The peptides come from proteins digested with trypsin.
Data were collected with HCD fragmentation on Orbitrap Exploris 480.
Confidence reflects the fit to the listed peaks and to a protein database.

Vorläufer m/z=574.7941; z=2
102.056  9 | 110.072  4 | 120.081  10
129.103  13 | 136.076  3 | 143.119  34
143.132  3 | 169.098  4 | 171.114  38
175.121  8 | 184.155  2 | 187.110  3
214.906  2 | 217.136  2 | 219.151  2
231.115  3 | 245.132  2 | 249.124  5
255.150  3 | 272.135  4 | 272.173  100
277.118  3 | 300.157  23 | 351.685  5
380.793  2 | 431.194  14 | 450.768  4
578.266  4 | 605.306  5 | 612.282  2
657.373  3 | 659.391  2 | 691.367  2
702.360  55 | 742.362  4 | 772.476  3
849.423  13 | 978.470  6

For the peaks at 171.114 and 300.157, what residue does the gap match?
Gap: 129.043 | Match: glutamate (E) | Residue mass: 129.043

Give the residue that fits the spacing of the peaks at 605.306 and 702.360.
A residue mass of 97.053, that of proline (P), matches the observed gap of 97.054.

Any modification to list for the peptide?
Negative.

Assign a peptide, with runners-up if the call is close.
GLEFPAFDPR
How sure: 0.99

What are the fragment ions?
  272.17 y2
  702.36 y6
  171.11 b2
  143.12 a2
  300.16 b3
  431.19 internal PAFD
  849.42 y7
  120.08 F immonium
  102.06 E immonium
  175.12 y1
  978.47 y8
  351.69 y6^2
  605.31 y5
  249.12 internal EF-CO
  169.10 internal PA
  277.12 internal EF
  217.14 internal FP-CO
  245.13 internal FP

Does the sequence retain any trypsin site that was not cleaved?
Count: 0.

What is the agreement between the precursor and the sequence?
Referenced to the computed m/z of 574.7904, the error is +6.5 ppm.